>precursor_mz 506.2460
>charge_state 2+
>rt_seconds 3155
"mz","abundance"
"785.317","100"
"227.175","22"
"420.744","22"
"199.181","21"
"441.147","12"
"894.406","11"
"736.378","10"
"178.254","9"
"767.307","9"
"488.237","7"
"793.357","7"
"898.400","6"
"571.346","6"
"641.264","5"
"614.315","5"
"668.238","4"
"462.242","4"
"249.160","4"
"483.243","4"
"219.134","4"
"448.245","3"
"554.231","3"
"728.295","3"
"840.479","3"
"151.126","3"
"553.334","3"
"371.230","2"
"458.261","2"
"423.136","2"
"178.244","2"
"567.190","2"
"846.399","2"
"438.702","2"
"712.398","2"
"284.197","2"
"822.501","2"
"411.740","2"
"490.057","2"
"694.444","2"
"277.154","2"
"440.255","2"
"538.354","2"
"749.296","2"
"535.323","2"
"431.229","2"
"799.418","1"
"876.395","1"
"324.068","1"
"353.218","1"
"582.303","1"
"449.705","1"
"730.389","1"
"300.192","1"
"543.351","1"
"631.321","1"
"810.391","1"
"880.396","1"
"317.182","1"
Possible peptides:
1. LLGSSLATCM(ox) - 65%
2. LLGSSALTCM(ox) - 10%
Measured neutral mass: 1010.477 Da
Peak annotations under the best match:
* 199.181 = a_2
* 227.175 = b_2
* 284.197 = b_3
* 353.218 = b_4-18
* 371.230 = b_4
* 423.136 = y_4-18
* 440.255 = b_5-18
* 441.147 = y_4
* 458.261 = b_5
* 543.351 = a_6
* 553.334 = b_6-18
* 554.231 = y_5
* 571.346 = b_6
* 641.264 = y_6
* 728.295 = y_7
* 767.307 = y_8-18
* 785.317 = y_8
* 880.396 = y_9-18
* 898.400 = y_9

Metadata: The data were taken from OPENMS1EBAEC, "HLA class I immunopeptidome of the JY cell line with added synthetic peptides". The material is from Homo sapiens. Sample conditions: strain: JY cell line. Was there a digestion step? No, the peptides were measured without protease treatment. Fragmentation was done with CID.